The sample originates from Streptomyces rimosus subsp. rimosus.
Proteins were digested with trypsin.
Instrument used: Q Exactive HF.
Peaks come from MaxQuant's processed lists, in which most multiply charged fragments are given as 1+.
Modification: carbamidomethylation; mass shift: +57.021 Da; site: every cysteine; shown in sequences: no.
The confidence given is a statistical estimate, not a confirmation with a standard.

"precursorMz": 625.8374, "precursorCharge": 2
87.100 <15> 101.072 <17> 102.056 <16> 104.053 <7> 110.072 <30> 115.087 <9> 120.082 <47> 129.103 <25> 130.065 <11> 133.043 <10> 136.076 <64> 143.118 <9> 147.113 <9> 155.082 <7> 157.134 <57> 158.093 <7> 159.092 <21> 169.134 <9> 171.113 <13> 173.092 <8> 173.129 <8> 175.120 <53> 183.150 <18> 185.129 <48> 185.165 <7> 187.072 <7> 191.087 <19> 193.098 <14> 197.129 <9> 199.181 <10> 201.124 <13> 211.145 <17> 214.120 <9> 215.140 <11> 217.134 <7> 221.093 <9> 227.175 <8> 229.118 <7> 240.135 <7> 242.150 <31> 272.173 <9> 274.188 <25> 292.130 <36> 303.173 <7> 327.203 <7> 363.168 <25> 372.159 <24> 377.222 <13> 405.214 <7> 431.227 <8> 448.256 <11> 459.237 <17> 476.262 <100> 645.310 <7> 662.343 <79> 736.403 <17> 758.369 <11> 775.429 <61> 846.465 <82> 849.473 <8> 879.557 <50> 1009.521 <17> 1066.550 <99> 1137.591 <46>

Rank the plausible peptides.
IAGYALWPFGR
Confidence in the match: 99%

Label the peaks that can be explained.
476.262 y4
1066.550 y9
846.465 y7
662.343 y5
136.076 immonium Y
157.134 a2
175.120 y1
185.129 b2
120.082 immonium F
1137.591 y10
292.130 internal AGY
242.150 b3
363.168 internal AGYA
159.092 immonium W
459.237 y4-NH3
1009.521 y8
193.098 internal GY-CO
377.222 a4
221.093 internal GY
158.093 y1-NH3
405.214 b4
645.310 y5-NH3

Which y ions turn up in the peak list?
y1, y4, y5, y7, y8, y9 and y10.

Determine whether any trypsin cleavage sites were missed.
No missed cleavages.

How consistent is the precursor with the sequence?
m/z (calc) = 625.8377; error = -0.4 ppm.